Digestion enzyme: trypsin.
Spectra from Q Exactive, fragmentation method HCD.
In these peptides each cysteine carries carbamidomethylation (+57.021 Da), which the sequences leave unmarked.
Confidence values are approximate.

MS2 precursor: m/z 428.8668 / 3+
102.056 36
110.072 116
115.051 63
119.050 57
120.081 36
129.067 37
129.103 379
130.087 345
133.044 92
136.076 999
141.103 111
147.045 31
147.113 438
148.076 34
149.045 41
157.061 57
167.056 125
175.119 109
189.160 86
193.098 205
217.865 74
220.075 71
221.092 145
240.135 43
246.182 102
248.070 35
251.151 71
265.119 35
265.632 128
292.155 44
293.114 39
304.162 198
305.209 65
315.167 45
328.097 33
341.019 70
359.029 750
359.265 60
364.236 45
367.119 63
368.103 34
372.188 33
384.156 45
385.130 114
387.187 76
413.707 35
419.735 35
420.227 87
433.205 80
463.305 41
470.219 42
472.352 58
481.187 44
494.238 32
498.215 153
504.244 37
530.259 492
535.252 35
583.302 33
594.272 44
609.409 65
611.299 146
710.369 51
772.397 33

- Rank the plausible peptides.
  YGYEK[GG]PEER
Confidence: confident, 99%

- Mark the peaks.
  - 136.076: immonium Y
- 530.259: y(4)
- 193.098: a(2)
- 304.162: y(2)
- 221.092: b(2)
- 265.632: y(4)++
- 175.119: y(1)
- 433.205: y(3)
- 384.156: b(3)
- 102.056: immonium E
- 535.252: int(YEK[GG])
- 772.397: y(5)
Probable co-eluting peptide: CSHLLVK/2 at m/z 428.74, with y(1) 147.113, y(2) 246.182, b(2) 248.070, y(3) 359.265, b(3) 385.130, y(4) 472.352, b(4) 498.215, y(5) 609.409, b(5) 611.299, b(6) 710.369